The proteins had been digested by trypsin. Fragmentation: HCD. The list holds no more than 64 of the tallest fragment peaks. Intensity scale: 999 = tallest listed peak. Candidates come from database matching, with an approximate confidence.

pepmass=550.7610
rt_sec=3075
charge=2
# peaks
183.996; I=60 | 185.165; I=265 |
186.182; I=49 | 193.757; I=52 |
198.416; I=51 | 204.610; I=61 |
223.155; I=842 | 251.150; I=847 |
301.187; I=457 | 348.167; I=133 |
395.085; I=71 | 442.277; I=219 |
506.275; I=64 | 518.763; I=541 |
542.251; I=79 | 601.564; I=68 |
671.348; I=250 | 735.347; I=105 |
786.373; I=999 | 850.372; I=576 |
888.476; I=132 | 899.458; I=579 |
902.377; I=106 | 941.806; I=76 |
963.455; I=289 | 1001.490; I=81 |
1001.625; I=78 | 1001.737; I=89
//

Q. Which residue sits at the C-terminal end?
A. R, arginine.

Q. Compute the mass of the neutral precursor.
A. 1099.507 Da, obtained as 2 × (m/z − 1.00728).

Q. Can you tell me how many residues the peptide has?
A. The peptide is 9 residues long.

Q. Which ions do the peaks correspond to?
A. a2 at 223.155, b2 at 251.150, b3-H2O at 348.167, y4-CH4SO at 442.277, y4 at 506.275, precursor-CH4SO^2 at 518.763, precursor-NH3^2 at 542.251, y6-CH4SO at 671.348, y6 at 735.347, y7-CH4SO at 786.373, y7 at 850.372, y8-CH4SO at 899.458, y8 at 963.455

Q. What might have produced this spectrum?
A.
1) HLDNDLM[+15.9949]AR (secure, 99%)

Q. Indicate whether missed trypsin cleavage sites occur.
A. Missed sites: 0.

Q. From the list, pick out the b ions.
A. b2.